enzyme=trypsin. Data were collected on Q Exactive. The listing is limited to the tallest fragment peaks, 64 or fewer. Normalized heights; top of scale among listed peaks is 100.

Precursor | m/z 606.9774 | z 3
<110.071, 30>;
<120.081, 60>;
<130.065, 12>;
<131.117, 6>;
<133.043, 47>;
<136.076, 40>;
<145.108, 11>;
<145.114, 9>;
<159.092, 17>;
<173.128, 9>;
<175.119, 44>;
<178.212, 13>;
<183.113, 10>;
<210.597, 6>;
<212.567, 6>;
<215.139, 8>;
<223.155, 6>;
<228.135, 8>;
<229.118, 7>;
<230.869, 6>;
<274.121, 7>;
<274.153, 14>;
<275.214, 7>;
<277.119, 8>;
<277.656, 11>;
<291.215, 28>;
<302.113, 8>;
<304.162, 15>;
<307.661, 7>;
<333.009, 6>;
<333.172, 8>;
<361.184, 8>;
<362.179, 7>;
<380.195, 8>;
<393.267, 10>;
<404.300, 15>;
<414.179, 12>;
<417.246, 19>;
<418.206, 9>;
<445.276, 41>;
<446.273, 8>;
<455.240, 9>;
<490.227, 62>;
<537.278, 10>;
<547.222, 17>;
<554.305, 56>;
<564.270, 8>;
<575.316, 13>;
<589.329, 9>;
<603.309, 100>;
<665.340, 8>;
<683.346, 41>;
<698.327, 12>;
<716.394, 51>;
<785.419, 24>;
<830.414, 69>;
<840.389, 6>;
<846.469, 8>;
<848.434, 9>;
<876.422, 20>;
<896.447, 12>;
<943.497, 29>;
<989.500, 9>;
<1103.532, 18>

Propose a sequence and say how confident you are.
(+144.10)-ESELLC(+57.02)LFEHIER
ID confidence: 99%

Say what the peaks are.
110.07 -> imm. H, 120.08 -> imm. F, 133.04 -> imm. C(cam), 145.11 -> tag ion, 175.12 -> y1, 274.12 -> internal LC(+57.02), 274.15 -> b1, 277.12 -> internal FE, 277.66 -> y4++, 304.16 -> y2, 333.17 -> y5-H2O++, 361.18 -> b2, 380.20 -> internal EHI, 414.18 -> internal FEH, 417.25 -> y3, 490.23 -> b3, 537.28 -> y4-NH3, 554.31 -> y4, 575.32 -> a4, 603.31 -> b4, 683.35 -> y5, 716.39 -> b5, 830.41 -> y6, 848.43 -> a6, 876.42 -> b6, 943.50 -> y7, 989.50 -> b7, 1103.53 -> y8

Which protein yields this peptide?
Centrosomal protein of 128 kDa (Cep128, Q8BI22), residues 909 to 921.

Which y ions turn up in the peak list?
y1, y2, y3, y4, y5, y6, y7 and y8.

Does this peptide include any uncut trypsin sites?
None were missed.